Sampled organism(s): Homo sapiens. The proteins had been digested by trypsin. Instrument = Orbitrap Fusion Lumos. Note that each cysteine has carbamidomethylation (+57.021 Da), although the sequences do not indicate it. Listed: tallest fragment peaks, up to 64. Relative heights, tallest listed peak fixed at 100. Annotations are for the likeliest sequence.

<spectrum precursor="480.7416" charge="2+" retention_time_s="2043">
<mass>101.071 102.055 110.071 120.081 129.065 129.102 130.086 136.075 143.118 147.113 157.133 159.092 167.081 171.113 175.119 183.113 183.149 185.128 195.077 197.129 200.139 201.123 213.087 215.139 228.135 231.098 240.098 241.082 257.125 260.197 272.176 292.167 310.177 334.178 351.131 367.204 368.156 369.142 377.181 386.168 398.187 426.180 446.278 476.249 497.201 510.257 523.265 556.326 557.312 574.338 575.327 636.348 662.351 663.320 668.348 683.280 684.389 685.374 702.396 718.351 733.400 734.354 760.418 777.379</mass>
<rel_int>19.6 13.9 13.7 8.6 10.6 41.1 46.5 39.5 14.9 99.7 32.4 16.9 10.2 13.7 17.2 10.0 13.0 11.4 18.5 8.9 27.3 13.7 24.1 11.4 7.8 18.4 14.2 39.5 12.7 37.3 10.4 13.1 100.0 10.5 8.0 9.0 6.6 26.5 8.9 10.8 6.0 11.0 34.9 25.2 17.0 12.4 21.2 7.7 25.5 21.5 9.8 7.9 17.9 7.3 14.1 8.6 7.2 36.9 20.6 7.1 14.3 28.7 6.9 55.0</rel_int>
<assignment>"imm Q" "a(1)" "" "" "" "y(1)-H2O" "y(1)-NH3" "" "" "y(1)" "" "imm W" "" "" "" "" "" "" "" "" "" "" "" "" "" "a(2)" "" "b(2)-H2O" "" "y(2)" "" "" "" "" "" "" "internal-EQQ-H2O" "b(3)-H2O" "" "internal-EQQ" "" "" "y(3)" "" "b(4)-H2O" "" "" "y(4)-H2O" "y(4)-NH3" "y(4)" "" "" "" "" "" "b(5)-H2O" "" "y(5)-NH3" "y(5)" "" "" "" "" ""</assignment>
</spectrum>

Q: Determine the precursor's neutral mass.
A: 959.469 Da, i.e. (m/z − 1.00728) × 2.

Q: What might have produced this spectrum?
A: EEQQWIK (99%)

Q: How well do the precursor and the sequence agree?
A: Error -2.7 ppm vs. calculated m/z 480.7429.

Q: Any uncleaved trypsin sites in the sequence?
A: None present.

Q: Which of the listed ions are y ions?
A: y1, y2, y3, y4 and y5.